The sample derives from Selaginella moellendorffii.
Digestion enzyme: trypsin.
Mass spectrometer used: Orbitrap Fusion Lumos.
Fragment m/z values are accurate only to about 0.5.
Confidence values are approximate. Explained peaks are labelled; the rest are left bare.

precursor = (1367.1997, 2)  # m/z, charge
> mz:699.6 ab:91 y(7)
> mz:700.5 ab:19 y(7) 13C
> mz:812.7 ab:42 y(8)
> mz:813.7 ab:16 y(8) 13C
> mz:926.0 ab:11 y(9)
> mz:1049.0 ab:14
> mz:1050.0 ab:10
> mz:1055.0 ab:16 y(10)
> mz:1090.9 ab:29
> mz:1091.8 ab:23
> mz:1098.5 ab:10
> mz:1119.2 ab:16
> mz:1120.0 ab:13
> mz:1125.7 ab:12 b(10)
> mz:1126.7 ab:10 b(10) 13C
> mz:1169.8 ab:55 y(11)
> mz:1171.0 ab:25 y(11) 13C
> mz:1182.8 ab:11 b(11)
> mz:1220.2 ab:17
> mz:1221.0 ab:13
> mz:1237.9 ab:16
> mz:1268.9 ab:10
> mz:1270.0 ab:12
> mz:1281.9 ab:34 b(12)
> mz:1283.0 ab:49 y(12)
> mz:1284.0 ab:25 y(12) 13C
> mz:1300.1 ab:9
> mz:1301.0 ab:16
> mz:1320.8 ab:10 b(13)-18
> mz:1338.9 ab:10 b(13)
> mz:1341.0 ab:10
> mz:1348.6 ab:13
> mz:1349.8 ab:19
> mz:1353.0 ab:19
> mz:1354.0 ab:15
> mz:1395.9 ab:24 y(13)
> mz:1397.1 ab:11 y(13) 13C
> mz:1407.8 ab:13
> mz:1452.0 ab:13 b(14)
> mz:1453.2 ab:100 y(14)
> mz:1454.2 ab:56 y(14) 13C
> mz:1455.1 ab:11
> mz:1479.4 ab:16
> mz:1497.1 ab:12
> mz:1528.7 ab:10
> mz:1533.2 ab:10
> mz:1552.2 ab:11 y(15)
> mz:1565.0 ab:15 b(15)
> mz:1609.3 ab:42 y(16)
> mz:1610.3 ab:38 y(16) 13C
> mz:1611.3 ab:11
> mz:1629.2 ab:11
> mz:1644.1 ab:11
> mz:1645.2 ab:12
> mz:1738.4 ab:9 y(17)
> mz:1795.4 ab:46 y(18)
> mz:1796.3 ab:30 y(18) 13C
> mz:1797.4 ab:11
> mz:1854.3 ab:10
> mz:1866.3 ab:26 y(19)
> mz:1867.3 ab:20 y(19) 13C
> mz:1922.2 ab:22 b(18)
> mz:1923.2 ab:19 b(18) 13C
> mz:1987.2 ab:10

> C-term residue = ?
Arginine, R.

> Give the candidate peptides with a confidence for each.
IEEMAMYAGEGVGLIDEILPAASVVR
Match confidence: confident
Close rivals: none

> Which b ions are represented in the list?
b10, b11, b12, b13, b14, b15 and b18.

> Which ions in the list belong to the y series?
y7, y8, y9, y10, y11, y12, y13, y14, y15, y16, y17, y18 and y19.